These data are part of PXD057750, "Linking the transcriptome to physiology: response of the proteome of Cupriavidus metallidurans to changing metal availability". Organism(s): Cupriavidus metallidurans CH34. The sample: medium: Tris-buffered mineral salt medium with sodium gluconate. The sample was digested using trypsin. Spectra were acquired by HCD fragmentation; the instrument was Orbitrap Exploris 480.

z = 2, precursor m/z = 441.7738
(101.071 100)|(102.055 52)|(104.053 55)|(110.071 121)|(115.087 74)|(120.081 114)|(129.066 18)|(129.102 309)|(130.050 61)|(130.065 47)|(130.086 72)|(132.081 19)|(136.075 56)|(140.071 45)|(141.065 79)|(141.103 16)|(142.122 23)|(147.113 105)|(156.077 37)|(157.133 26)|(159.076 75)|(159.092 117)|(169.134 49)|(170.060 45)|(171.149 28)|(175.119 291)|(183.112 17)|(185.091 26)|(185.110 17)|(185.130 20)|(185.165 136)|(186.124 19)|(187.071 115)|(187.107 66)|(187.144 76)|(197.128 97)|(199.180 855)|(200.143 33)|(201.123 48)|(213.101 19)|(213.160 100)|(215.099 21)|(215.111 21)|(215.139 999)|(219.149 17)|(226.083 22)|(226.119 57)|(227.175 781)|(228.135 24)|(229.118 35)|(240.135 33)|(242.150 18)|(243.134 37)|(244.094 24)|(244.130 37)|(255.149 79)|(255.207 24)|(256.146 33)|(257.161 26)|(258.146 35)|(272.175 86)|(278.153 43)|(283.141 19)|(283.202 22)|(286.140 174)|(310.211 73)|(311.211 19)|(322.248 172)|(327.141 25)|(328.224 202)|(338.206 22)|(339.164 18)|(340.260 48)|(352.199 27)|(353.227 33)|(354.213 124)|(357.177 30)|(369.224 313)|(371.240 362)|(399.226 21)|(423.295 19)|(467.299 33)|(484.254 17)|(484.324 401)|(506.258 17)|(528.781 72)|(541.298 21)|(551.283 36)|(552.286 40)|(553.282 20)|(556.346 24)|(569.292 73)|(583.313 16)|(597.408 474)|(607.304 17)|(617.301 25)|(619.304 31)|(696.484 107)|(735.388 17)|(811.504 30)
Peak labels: 159.076 is a2 | 175.119 is y1 | 187.071 is b2 | 257.161 is y2-NH3 | 258.146 is a3 | 286.140 is b3 | 310.211 is int. LPV | 353.227 is y3-H2O | 354.213 is y3-NH3 | 371.240 is y3 | 399.226 is b4 | 423.295 is int. VLLP | 467.299 is y4-NH3 | 484.324 is y4 | 597.408 is y5 | 811.504 is y7
Best candidate: ADVLLPVR (0.99)
PTMs: none | Calculated mass: 881.5335 Da | Precursor error: -0.5 ppm | Explained intensity: 25% | Source protein: Transcriptional regulator of the RpiR family (Rmet_4771, Q1LDZ3) | Location: 226-233 | Protein's organism: Cupriavidus metallidurans